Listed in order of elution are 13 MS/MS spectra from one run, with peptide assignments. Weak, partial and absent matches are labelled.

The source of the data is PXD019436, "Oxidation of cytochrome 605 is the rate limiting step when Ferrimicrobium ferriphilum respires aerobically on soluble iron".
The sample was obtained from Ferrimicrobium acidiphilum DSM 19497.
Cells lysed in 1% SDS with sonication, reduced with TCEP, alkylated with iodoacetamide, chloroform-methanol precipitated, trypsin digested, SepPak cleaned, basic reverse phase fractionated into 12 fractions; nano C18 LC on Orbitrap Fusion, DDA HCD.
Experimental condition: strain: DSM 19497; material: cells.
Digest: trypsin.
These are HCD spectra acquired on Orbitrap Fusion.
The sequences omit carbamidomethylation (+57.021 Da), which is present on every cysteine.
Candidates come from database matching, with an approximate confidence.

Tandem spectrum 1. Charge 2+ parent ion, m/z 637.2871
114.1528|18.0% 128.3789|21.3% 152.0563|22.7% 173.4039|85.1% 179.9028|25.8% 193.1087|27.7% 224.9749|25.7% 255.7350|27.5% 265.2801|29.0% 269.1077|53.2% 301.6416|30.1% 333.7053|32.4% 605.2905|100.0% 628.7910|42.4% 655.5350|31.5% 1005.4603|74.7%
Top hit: HMLEM(+15.99)EASGPR (about even)
Matched peaks:
1005.4603  y9
269.1077  b2
605.2905  precursor-CH4SO++

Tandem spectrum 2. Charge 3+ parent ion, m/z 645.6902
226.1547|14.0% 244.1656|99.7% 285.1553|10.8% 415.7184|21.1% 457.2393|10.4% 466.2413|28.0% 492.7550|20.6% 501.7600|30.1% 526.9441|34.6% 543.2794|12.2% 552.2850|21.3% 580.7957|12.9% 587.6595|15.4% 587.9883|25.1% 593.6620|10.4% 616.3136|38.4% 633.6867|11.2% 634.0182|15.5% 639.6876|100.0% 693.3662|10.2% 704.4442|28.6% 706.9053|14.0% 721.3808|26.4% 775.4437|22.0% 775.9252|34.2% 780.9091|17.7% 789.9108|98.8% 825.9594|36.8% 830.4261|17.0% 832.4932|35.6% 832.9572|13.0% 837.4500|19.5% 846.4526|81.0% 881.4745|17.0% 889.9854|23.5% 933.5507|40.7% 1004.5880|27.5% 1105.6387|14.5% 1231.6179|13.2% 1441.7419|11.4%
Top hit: GVQTHGIHTATGAPIHIPK (almost certain)
Modified residues: none
Precursor mass error: +0.1 ppm
Matched peaks:
244.1656  y2
704.4442  y6
933.5507  y9
1004.5880  y10
1105.6387  y11
706.9053  y14++
825.9594  y16++
889.9854  y17++
593.6620  y17+++
285.1553  b3
693.3662  b7
830.4261  b8
415.7184  b8++
466.2413  b9++
501.7600  b10++
552.2850  b11++
580.7957  b12++
1231.6179  b13
616.3136  b13++
1441.7419  b15
721.3808  b15++
789.9108  b16++
846.4526  b17++
226.1547  y2-H2O
881.4745  y17-NH3++
457.2393  b9-H2O++
492.7550  b10-H2O++
543.2794  b11-H2O++
780.9091  b16-H2O++
837.4500  b17-H2O++
639.6876  precursor-H2O+++

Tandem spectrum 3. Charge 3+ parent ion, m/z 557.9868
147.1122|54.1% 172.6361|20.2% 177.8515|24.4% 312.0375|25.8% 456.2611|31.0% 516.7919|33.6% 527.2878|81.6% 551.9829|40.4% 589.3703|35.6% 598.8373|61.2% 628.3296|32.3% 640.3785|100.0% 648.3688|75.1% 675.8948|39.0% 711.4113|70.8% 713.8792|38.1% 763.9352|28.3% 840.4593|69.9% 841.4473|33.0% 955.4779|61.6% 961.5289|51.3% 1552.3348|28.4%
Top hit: ARLDALAEDKLVMVK (almost certain)
Modified residues: none
Precursor mass error: -0.2 ppm
Matched peaks:
147.1122  y1
589.3703  y5
961.5289  y8
516.7919  y9++
456.2611  b4
527.2878  b5
640.3785  b6
711.4113  b7
840.4593  b8
955.4779  b9
598.8373  b11++
648.3688  b12++
713.8792  b13++
551.9829  precursor-H2O+++

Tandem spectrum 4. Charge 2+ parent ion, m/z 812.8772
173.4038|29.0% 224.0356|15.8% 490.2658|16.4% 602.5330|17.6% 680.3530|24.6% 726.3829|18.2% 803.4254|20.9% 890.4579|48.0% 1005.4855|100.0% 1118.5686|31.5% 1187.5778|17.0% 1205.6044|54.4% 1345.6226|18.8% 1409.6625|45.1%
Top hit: SQGM(+15.99)SLDSAEIDLSR (almost certain)
Modified residues: oxidation on M4
Precursor mass error: -0.7 ppm
Matched peaks:
490.2658  y4
803.4254  y7
890.4579  y8
1005.4855  y9
1118.5686  y10
1205.6044  y11
1409.6625  y13

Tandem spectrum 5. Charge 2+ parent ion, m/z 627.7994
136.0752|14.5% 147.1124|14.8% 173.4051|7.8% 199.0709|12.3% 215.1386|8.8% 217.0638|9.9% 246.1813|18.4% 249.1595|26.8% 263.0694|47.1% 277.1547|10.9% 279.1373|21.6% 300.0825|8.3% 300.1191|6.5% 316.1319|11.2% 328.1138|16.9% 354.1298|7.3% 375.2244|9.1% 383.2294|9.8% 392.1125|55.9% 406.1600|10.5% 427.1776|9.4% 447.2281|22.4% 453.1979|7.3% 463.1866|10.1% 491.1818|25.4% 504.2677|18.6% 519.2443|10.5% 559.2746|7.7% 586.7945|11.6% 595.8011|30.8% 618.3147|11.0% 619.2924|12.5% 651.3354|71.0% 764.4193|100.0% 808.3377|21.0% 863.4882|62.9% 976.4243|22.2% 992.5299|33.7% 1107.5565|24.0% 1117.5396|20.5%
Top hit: M(+15.99)DEVIFEEVK (almost certain)
Modified residues: oxidation on M1
Precursor mass error: -0.6 ppm
Matched peaks:
147.1124  y1
246.1813  y2
375.2244  y3
504.2677  y4
651.3354  y5
764.4193  y6
863.4882  y7
992.5299  y8
1107.5565  y9
263.0694  b2
392.1125  b3
491.1818  b4
199.0709  b2-CH4SO
328.1138  b3-CH4SO
463.1866  a4
595.8011  precursor-CH4SO++
619.2924  precursor-NH3++
406.1600  int(FEE)
519.2443  int(IFEE)

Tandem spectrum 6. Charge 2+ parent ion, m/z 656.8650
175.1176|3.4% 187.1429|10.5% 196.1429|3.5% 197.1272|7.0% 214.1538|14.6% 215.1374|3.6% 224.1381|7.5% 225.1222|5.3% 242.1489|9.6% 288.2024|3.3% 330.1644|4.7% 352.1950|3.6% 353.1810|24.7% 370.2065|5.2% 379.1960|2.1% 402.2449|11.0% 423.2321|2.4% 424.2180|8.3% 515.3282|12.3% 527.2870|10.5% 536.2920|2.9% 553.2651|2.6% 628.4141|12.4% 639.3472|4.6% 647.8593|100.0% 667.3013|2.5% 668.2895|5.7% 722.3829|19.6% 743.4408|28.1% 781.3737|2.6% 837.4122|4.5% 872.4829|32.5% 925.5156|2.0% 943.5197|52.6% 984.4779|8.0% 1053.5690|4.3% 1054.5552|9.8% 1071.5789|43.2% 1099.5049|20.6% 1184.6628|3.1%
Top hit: QLQAEDLLNLR (almost certain)
Modified residues: none
Precursor mass error: +0.6 ppm
Matched peaks:
175.1176  y1
288.2024  y2
402.2449  y3
515.3282  y4
628.4141  y5
743.4408  y6
872.4829  y7
943.5197  y8
1071.5789  y9
536.2920  y9++
1184.6628  y10
242.1489  b2
370.2065  b3
925.5156  y8-H2O
1053.5690  y9-H2O
1054.5552  y9-NH3
527.2870  y9-H2O++
224.1381  b2-H2O
225.1222  b2-NH3
352.1950  b3-H2O
353.1810  b3-NH3
423.2321  b4-H2O
424.2180  b4-NH3
553.2651  b5-NH3
667.3013  b6-H2O
668.2895  b6-NH3
781.3737  b7-NH3
214.1538  a2
647.8593  precursor-H2O++
Probable second peptide in the scan: TLDFDPSSIYR (2+, m/z 657.32): b2 215.1374, b3 330.1644, y6 722.3829, y7 837.4122, y8 984.4779, y9 1099.5049

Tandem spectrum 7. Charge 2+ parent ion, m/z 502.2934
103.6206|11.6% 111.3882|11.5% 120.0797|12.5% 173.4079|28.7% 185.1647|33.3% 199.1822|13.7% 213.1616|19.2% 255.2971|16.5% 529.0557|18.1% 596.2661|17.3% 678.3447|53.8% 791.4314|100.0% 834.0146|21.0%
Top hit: VLLGMMIAR (highly likely)
Modified residues: none
Precursor mass error: +0.4 ppm
Matched peaks:
678.3447  y6
791.4314  y7
213.1616  b2
185.1647  a2

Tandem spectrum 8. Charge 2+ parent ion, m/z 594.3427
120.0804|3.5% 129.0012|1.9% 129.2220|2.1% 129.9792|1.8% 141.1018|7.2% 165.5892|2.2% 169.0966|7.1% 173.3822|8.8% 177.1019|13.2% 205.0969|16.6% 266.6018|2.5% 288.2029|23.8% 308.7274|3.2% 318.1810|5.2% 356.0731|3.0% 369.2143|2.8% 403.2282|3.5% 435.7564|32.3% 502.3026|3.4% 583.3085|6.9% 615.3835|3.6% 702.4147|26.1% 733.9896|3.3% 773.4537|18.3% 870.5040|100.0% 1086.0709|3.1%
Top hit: GFLPASLVDLR (almost certain)
Modified residues: none
Precursor mass error: -0.1 ppm
Matched peaks:
288.2029  y2
403.2282  y3
502.3026  y4
615.3835  y5
702.4147  y6
773.4537  y7
870.5040  y8
435.7564  y8++
205.0969  b2
318.1810  b3
177.1019  a2
141.1018  int(PA-CO)
169.0966  int(PA)
369.2143  int(LPAS)
583.3085  int(PASLVD)
120.0804  Imm-F

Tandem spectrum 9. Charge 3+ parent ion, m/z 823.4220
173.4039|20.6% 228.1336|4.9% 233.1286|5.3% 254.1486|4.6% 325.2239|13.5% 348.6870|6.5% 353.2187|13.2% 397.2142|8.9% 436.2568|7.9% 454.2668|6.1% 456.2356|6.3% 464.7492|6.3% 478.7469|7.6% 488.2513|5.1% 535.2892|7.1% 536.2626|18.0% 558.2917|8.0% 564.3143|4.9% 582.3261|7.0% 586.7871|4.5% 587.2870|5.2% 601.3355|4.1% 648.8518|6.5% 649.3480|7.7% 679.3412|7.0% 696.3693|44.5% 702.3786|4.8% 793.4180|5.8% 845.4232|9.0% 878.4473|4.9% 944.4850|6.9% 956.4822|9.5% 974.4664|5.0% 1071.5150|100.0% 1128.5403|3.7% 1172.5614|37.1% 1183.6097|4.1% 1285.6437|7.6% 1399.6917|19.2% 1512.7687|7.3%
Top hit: LGGVVQNPYLNLTPEEWYFTK (about even)
Matched peaks:
558.2917  y4
1071.5150  y17++
228.1336  b3
488.2513  int(NPYL)
601.3355  int(PYLNL)
702.3786  int(PYLNLT)

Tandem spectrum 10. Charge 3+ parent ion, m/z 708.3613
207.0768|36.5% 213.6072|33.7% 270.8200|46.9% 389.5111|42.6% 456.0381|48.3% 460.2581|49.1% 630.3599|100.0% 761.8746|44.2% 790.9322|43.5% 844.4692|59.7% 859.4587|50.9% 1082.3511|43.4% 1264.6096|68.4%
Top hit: DLKEM(+15.99)LIAEGYDVVADLGR (about even)
Matched peaks:
460.2581  y4
630.3599  y6
1264.6096  y12
859.4587  b7

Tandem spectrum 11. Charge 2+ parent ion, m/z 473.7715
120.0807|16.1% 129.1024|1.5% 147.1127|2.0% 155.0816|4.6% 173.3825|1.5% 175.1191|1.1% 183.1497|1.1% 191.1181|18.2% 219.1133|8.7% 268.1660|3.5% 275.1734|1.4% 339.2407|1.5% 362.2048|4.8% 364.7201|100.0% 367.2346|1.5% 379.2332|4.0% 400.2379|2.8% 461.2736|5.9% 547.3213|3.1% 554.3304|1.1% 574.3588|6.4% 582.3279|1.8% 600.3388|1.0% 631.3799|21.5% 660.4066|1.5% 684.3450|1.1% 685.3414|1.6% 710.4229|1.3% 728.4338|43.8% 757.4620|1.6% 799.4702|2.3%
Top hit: FAPGLVSGAK (almost certain)
Modified residues: none
Precursor mass error: +0.1 ppm
Matched peaks:
147.1127  y1
275.1734  y3
362.2048  y4
461.2736  y5
574.3588  y6
631.3799  y7
728.4338  y8
364.7201  y8++
799.4702  y9
400.2379  y9++
219.1133  b2
129.1024  y1-H2O
710.4229  y8-H2O
191.1181  a2
155.0816  int(PG)
268.1660  int(PGL)
367.2346  int(PGLV)
120.0807  Imm-F

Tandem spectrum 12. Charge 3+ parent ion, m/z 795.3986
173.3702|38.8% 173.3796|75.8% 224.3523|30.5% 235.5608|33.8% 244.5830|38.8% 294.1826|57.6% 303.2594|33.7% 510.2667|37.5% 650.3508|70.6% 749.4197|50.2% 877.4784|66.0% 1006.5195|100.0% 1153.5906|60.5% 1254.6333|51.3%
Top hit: VQNVMQTSIETFEQVDQLFK (highly likely)
Modified residues: none
Precursor mass error: +0.4 ppm
Matched peaks:
294.1826  y2
650.3508  y5
749.4197  y6
877.4784  y7
1006.5195  y8
1153.5906  y9
1254.6333  y10

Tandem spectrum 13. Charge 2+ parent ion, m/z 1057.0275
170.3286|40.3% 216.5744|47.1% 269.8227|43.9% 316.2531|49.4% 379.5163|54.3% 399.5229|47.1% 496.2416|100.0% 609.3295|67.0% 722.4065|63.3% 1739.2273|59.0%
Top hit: (-17.03)-QALAEIISQVEALDMDEVR (about even)
Matched peaks:
496.2416  b5
609.3295  b6
722.4065  b7